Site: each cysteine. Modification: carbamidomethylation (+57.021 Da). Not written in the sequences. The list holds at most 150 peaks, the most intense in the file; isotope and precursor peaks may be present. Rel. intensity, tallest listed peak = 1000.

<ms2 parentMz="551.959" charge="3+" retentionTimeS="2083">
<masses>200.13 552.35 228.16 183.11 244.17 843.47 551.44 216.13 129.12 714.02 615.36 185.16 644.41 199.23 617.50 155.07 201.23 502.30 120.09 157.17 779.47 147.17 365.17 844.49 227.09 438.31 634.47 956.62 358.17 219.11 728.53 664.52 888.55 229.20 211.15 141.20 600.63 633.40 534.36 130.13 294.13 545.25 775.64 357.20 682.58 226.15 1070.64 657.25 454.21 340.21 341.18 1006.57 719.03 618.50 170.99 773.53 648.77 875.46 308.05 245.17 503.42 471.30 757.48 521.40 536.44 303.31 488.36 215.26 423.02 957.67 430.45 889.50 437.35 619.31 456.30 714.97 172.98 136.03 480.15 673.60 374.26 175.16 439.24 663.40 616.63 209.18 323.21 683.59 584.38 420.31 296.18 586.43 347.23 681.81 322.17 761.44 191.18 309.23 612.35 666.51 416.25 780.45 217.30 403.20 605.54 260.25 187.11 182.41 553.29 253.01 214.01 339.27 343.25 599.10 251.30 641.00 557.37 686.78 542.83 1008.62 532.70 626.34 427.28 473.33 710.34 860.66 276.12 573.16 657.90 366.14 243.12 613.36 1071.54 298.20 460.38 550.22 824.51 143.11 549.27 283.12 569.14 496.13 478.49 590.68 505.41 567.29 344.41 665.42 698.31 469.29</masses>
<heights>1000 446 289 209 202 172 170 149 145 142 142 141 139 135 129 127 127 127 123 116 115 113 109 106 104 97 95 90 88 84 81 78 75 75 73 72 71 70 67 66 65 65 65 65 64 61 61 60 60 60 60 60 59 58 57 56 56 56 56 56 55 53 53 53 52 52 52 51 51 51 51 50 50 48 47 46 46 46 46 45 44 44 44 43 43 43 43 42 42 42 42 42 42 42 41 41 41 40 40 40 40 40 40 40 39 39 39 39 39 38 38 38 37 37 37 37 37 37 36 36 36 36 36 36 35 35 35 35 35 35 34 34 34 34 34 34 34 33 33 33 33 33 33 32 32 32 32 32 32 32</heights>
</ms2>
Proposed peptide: NILNENIDILHAM[Oxidation]K (prob. 99%)
Mods: oxidation on M13 | Calculated monoisotopic mass: 1652.8556 Da | Explained intensity: 29% | Bond coverage: 11 of 13 | Stretches of unproven order: N1-I2, N4-E5
Peak annotations:
y1-H2O: 129.12
y1: 147.17
y3^2+: 183.11
a2: 200.13
b2: 228.16
y2: 294.13
b3: 341.18
y3: 365.17
y3 13C: 366.14
y4: 502.30
y4 13C: 503.42
b5: 584.38
y5: 615.36
b6: 698.31
y12^2+: 714.02
y6: 728.53
y7: 843.47
y7 13C: 844.49
y8: 956.62
y8 13C: 957.67
y9: 1070.64
y9 13C: 1071.54

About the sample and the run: The origin of the sample is Buchnera aphidicola str. APS (Acyrthosiphon pisum). The sample: strain: APS (symbiont of Acyrthosiphon pisum); material: Buchnera cells isolated from pea aphids; host: Acyrthosiphon pisum line LSR1, 4th instar. Digestion enzyme: trypsin. MS instrument: Orbitrap Fusion. The fragment scans are low resolution (about ±0.5 m/z).